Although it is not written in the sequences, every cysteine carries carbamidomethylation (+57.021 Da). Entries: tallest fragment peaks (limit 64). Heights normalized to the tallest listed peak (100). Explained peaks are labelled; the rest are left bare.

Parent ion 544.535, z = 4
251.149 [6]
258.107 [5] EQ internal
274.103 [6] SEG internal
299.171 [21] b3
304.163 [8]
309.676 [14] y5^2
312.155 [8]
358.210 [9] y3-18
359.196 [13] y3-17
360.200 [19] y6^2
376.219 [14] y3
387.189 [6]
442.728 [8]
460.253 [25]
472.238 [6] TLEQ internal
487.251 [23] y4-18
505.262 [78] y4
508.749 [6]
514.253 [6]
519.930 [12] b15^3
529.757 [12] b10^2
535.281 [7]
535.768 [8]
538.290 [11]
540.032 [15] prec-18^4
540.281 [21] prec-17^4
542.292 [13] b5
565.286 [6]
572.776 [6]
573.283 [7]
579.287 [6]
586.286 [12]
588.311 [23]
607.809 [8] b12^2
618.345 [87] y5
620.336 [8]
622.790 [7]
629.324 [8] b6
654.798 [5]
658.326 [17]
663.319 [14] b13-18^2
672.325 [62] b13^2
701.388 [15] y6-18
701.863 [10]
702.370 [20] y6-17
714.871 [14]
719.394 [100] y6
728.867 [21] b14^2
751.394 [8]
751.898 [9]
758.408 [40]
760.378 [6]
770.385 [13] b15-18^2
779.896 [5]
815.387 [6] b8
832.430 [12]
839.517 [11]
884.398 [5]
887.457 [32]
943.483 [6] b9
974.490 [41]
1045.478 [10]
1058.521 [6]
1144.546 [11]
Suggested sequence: AQVKDSEGKDVGEITLEQTK
Reliability: high
Runners-up: n/a
PTMs: none
Chemical formula: C91H155N25O36
Bond coverage: 12 of 19
Protein: Superoxide dismutase [Cu-Zn] (sodC, Q1D024)
Precursor neutral mass: 2174.111 Da
Probably co-isolated: ISEGLQGVER [z=2] - 304.163 y2, 387.189 b4, 460.253 y4, 588.311 y5, 887.457 y8, 974.490 y9

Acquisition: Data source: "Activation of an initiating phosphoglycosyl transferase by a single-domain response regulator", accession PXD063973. Sample from Myxococcus xanthus DK 1622. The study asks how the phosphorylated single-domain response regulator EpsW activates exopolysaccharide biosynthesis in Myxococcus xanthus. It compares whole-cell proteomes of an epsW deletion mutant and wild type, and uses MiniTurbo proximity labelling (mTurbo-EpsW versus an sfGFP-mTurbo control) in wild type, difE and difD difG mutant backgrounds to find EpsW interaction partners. Recorded for this sample: strain: DK1622 background; material: cells. Digest: trypsin. Which instrument and fragmentation? Orbitrap Exploris 480 and HCD.